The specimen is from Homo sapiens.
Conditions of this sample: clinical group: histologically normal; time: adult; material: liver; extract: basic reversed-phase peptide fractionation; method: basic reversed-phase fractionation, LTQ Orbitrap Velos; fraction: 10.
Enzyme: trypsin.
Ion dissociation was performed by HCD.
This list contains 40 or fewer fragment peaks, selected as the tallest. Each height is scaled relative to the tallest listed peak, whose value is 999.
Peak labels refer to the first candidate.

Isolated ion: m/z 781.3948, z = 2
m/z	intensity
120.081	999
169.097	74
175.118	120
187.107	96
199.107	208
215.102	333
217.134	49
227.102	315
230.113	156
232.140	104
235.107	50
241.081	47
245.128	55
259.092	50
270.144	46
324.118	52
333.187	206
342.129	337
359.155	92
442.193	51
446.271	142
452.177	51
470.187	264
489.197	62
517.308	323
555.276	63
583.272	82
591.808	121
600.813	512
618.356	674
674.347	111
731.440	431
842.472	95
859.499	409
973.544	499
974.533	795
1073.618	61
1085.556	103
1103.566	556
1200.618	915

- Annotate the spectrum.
  120.081: imm. F
1200.618: y11
974.533: y9
618.356: y6
1103.566: y10
600.813: y11++
731.440: y7
859.499: y8
342.129: PQ[Deamidated]D internal
215.102: b2
517.308: y5
227.102: PQ[Deamidated] internal
470.187: PQ[Deamidated]DQ internal
199.107: PQ[Deamidated]-CO internal
333.187: y3
446.271: y4
591.808: y11-H2O++
175.118: y1
674.347: y12++
232.140: y2
1085.556: y10-H2O
187.107: a2
842.472: y8-NH3
583.272: PQ[Deamidated]DQL internal
489.197: DFPQ[Deamidated] internal
245.128: FP internal
217.134: FP-CO internal

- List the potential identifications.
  {"VDFPQ[Deamidated]DQLTALTGR": "99%"}

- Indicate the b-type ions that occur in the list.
  b2.

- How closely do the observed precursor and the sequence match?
  Theoretical m/z 781.3965; mass error -2.1 ppm.

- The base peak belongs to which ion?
  m/z 120.081 is assigned as imm. F, that is, the immonium ion of phenylalanine.

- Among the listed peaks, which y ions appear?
  y1, y2, y3, y4, y5, y6, y7, y8, y9, y10, y11 and y12.